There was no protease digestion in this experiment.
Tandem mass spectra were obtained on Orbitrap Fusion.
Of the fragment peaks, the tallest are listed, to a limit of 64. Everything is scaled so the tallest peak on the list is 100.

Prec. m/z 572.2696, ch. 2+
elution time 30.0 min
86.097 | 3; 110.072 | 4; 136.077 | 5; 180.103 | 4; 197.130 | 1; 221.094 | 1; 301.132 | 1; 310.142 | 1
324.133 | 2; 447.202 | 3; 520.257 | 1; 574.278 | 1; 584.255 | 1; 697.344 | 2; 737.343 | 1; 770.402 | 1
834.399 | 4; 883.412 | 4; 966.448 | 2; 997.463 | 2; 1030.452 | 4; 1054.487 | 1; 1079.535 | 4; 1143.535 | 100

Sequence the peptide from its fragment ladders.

Given a precursor m/z of 572.2696 and a charge of 2+, the neutral mass equals 1142.525 Da.

The y ions, taken from the C-terminus, build up from water plus a proton (19.018):
y 310.142: +291.124 = perhaps Q + Y (order unknown)
y 447.202: +137.060 = H
y 883.412: +436.210 = a gap of unknown composition
y 1030.452: +147.040 = M(+15.99)
The gap from the last y ion to the whole peptide (MH+) is 113.08, which corresponds to L/I

We read the b series from the N-terminus, starting from a proton (1.007):
b 584.255: +583.248 = a gap of unknown composition
b 697.344: +113.089 = L/I
b 834.399: +137.055 = H
b 997.463: +163.064 = Y
b 1054.487: +57.024 = G
Going from the last b ion to the whole peptide (MH+ minus water): 71.03 = A

Given the precursor mass, the b ion at 584.255 and the y ion at 883.412 break bonds that are 323.13 apart: perhaps H + W (order unknown)

These steps get as far as LM[+15.9949](323.13 Da)LHYGA, leaving the gaps open. Read L as L or I.

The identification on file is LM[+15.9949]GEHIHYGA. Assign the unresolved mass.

- GEH: calculated 323.123, observed 323.13
Total: 1142.518 Da calculated, 1142.525 Da from the precursor.

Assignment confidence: confident
Identified fragments: L/I immonium 86.10; H immonium 110.07; Y immonium 136.08; b2-CH4SO+ 197.13; y3+ 310.14; GEH internal 324.13; y4+ 447.20; b5-CH4SO+ 520.26; b5+ 584.26; b6+ 697.34; b7-CH4SO+ 770.40; b7+ 834.40; y8+ 883.41; y9-CH4SO+ 966.45; b8+ 997.46; y9+ 1030.45; b9+ 1054.49; p+ 1143.54